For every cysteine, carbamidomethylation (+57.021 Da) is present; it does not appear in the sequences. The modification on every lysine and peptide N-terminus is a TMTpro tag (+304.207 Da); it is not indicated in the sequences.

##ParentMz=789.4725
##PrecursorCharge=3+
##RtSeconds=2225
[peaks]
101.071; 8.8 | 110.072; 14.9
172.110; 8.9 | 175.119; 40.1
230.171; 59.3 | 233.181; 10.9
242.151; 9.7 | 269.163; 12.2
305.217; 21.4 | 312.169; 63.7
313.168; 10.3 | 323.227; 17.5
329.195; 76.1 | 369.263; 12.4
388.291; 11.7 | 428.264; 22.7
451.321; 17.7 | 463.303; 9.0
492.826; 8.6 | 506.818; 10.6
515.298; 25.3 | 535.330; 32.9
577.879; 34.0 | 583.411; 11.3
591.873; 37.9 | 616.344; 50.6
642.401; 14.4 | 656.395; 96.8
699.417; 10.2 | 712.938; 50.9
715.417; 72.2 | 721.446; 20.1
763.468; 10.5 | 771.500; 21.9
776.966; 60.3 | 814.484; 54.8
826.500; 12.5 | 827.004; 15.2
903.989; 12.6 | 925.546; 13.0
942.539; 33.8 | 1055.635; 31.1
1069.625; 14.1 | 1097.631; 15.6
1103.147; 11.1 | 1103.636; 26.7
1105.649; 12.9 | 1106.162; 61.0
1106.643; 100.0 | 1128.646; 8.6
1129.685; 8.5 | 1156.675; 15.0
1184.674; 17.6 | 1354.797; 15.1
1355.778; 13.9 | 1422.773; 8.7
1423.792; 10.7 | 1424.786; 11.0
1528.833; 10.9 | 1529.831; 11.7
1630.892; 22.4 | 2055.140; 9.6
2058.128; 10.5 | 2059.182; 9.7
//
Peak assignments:
Imm-Q	101.07
y1	175.12
int LQ	242.15
cleaved tag	305.22
y3-NH3	312.17
y3	329.20
b1(2+)	369.26
y4	428.26
b3(2+)	463.30
b4(2+)	506.82
y5	515.30
b5(2+)	535.33
b6(2+)	591.87
y6	616.34
b7(2+)	656.40
b8(2+)	712.94
y7	715.42
b9(2+)	776.97
y8	814.48
b10(2+)	826.50
b10(2+) iso1	827.00
y9	942.54
y10	1055.64
y11	1184.67
y14-H2O	1423.79
y14-NH3	1424.79
y15	1528.83
y15 iso1	1529.83
Candidate: KTSSGLELQVVTSVPGR
Probability correct: 0.99
Molecular formula: C91[13C]14H182N24[15N]4O32 | Theoretical neutral mass: 2365.3826 Da | Precursor error: +5.5 ppm | Source protein: Glutathione reductase, mitochondrial (Gsr, P47791) | Location: 278-294 | Species: Mus musculus | Order taken from the database: P15-G16

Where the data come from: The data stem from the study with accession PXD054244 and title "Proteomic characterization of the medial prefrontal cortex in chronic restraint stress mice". Derived from Mus musculus. Proteins were proteolysed with trypsin. Mass spectrometer: Orbitrap Fusion Lumos.